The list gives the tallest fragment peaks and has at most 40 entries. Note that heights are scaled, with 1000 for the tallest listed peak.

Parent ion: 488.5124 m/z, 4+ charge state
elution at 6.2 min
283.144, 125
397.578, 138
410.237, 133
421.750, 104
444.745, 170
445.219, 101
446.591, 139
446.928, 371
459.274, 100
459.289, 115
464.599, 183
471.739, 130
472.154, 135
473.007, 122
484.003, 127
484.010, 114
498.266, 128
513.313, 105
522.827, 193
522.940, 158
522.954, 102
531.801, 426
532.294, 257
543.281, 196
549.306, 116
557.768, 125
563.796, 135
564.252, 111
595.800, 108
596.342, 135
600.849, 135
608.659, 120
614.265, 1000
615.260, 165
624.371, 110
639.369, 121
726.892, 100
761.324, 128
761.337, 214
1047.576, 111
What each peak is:
531.801: y9^2+
446.591: y11^3+
726.892: y12^2+
522.954: y14^3+
614.265: b8
761.337: b9
445.219: b10^2+
557.768: b12^2+
410.237: y7-H2O^2+
484.003: parent-H2O^4+
ID: GGRGGGGDFKPQGKKTKFE (prob. 90%)
PTMs: none
Formula: C85H135N27O26
Bonds covered: 6 of 18
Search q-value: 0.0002
Protein's organism: Mus musculus
Order taken from the database: G1-G5, P11-Q12, G13-E19

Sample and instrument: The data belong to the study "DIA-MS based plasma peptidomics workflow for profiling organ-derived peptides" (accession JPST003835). The sample under study is from Mus musculus. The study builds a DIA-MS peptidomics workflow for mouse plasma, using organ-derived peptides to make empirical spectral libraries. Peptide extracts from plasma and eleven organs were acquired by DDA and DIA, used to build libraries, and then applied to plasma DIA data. Protease digestion: not performed. Acquisition was done on timsTOF HT.